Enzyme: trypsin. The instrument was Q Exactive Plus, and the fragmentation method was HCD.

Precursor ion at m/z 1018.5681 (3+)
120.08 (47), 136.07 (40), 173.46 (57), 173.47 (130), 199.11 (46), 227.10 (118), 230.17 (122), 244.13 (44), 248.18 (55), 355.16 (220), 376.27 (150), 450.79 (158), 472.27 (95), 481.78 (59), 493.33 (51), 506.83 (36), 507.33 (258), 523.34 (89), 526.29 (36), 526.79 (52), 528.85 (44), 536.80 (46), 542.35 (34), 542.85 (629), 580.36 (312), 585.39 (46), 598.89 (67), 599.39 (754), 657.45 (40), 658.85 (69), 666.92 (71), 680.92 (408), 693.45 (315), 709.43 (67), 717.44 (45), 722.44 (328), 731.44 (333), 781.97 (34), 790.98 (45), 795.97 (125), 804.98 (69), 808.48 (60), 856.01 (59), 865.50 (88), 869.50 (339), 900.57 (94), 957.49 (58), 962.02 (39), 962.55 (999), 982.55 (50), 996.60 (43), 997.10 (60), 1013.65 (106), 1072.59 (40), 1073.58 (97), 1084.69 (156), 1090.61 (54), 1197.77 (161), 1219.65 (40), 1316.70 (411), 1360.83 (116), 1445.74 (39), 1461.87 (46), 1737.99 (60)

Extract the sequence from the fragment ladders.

Precursor m/z = 1018.5681, charge = 3+, neutral mass = 3052.682 Da.

From the C-terminus, the y series, with water plus one proton (19.018) as its origin:
y1 376.27: +357.25 = K(+229.16)
y2 523.34: +147.07 = F
y3 580.36: +57.02 = G
y4 693.45: +113.09 = L/I
y5 808.48: +115.03 = D
y6 865.50: +57.02 = G
y7 962.55: +97.05 = P
y8 1090.61: +128.06 = Q
y9 1219.65: +129.04 = E
y10 1316.70: +97.05 = P
y11 1445.74: +129.04 = E
End of the y ladder to MH+: 1607.95 = an open gap

b series | from N-terminus | start H+ (1.007):
b? 900.57: +899.56 = an open gap
b? 1013.65: +113.08 = L/I
b? 1084.69: +71.04 = A
b? 1197.77: +113.08 = L/I
b? 1360.83: +163.06 = Y
b? 1461.87: +101.04 = T
b? 1737.99: +276.12 = maybe E + F; order not shown

Between the cleavages of b 1461.87 and y 1445.74, by the precursor mass: 147.09 = F

Reading, N- to C-terminus: [gap 899.56]LALYTFEPEQPGDLGFK[+229.1629] (unresolved stretches are given as masses). L stands for leucine or isoleucine, which have the same mass.

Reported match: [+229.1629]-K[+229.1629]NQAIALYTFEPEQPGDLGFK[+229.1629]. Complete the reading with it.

899.56 = [+229.1629]-K[+229.1629]NQA (calculated 899.559)
Calculated mass 3052.684 Da; observed 3052.682 Da.

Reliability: 99%
Peak annotations: [(120.08, "F immonium"), (136.07, "Y immonium"), (199.11, "internal EP-CO"), (227.10, "internal EP"), (230.17, "whole tag"), (355.16, "internal PEQ"), (376.27, "y1"), (450.79, "b4^2+"), (481.78, "y7^2+"), (507.33, "b5^2+"), (523.34, "y2"), (536.80, "y8-H2O^2+"), (542.85, "b6^2+"), (580.36, "y3"), (599.39, "b7^2+"), (658.85, "y10^2+"), (680.92, "b8^2+"), (693.45, "y4"), (722.44, "b9-H2O^2+"), (731.44, "b9^2+"), (795.97, "b10-H2O^2+"), (804.98, "b10^2+"), (808.48, "y5"), (865.50, "y6"), (869.50, "b11^2+"), (900.57, "b4"), (962.55, "y7"), (982.55, "b13^2+"), (1013.65, "b5"), (1072.59, "y8-H2O"), (1073.58, "y8-NH3"), (1084.69, "b6"), (1090.61, "y8"), (1197.77, "b7"), (1219.65, "y9"), (1316.70, "y10"), (1360.83, "b8"), (1445.74, "y11"), (1461.87, "b9"), (1737.99, "b11")]